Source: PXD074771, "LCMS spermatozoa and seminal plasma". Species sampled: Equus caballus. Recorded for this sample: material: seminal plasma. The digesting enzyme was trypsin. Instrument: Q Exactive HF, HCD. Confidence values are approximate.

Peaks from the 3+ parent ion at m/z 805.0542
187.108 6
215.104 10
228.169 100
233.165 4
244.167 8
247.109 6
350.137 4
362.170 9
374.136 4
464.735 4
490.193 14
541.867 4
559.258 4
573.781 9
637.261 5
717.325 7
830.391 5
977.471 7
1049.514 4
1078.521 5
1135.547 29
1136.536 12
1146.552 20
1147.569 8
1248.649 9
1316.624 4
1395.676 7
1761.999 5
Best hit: [+27.9949]-AFQDFYPTVGLPDDMMVTLPK
Assignment confidence: about even
Observed mass: 2412.141 Da
Peaks accounted for:
1146.55 y10
490.19 b4
362.17 int YPT
573.78 y10++
244.17 y2
247.11 b2
637.26 b5
1049.51 y9